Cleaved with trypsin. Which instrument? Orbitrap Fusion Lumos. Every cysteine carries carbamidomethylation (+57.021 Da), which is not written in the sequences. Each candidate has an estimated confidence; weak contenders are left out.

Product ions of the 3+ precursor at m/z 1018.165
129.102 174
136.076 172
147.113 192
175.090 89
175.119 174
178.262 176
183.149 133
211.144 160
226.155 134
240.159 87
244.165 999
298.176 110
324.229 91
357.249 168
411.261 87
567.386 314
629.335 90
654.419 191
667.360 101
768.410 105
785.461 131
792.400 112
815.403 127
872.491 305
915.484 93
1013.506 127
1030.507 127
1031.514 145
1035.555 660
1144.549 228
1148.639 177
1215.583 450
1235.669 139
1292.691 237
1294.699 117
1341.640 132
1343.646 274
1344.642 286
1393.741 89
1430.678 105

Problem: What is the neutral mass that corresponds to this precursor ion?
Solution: (m/z − 1.00728) × 3 = 3051.473 Da.

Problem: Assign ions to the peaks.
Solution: 147.113 [y1]; 244.165 [y2]; 357.249 [y3]; 567.386 [y5]; 654.419 [y6]; 785.461 [y7]; 872.491 [y8]; 1035.555 [y9]; 1148.639 [y10]; 1235.669 [y11]; 1292.691 [y12]; 1393.741 [y13]; 667.360 [b6]; 768.410 [b7]; 915.484 [b8]; 1030.507 [b9]; 1144.549 [b10]; 1215.583 [b11]; 1343.646 [b12]; 1430.678 [b13]; 129.102 [y1-H2O]; 226.155 [y2-H2O]; 175.090 [a2]; 183.149 [PI-CO internal]; 211.144 [PI internal]; 298.176 [SPI internal]; 324.229 [PII internal]; 411.261 [SPII internal]; 136.076 [imm. Y]; 1031.514 [b9 13C]; 1344.642 [b12 13C]

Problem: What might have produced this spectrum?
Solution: MATLLHTFDNAQSNDTGSIYSMSPIIPK (almost certain)

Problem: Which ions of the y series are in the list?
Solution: y1, y2, y3, y5, y6, y7, y8, y9, y10, y11, y12 and y13.

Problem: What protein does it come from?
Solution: DUB-associated factor 1 (DUF1, Q99247), residues 199 to 226.

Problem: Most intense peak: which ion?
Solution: That peak, m/z 244.165, is y2: the last 2 residues (PK), charge 1+.

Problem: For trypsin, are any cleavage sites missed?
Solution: No, none.